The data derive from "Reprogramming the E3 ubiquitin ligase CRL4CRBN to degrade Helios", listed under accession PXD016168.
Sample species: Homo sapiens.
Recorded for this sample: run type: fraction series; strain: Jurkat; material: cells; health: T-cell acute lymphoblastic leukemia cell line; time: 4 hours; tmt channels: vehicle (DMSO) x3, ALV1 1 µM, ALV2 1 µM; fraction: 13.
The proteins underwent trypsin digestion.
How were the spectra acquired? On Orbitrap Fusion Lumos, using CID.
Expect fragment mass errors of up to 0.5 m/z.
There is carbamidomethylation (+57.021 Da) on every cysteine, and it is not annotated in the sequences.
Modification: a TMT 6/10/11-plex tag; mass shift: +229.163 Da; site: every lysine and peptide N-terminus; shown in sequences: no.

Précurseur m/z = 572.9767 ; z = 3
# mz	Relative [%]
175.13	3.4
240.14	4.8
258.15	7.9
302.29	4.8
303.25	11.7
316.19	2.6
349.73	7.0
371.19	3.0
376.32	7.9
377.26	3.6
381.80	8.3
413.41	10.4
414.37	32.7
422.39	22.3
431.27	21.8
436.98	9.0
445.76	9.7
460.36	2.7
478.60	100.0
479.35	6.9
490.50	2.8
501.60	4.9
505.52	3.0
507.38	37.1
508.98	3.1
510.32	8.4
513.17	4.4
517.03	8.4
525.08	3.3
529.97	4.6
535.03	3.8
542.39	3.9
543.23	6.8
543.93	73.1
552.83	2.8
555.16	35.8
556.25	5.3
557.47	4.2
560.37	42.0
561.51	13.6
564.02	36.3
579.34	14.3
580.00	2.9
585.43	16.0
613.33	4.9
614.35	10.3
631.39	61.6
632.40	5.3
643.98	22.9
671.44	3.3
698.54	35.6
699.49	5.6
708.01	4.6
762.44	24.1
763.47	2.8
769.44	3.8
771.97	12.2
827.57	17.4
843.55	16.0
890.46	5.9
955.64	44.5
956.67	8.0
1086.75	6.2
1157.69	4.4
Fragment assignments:
175.13,y1
303.25,y2
316.19,y5++
381.80,y6++
414.37,b5++ or y3-NH3
431.27,y3
436.98,y7-H2O++
445.76,y7++
478.60,b6++
510.32,y8++
535.03,b7-H2O++
542.39,y4-H2O
543.93,b7++
560.37,y4
561.51,y4 isotope
579.34,b8++
585.43,b3
613.33,y5-H2O
614.35,y5-NH3 or y10-H2O++
631.39,y5
632.40,y5 isotope
643.98,b9++
698.54,b4
699.49,b4 isotope
708.01,b10++
762.44,y6
763.47,y6 isotope
771.97,b11++
827.57,b5
890.46,y7
955.64,b6
956.67,b6 isotope
1086.75,b7
1157.69,b8
Ranked matches: {"LELLEQMAEQQR": "very high"}
Monoisotopic mass: 1715.9079 Da | Explained intensity: 71% | Backbone bonds with an ion: 9 of 11 | From protein: Centrosome and spindle pole-associated protein 1 (CSPP1, Q1MSJ5) | Location: 425-436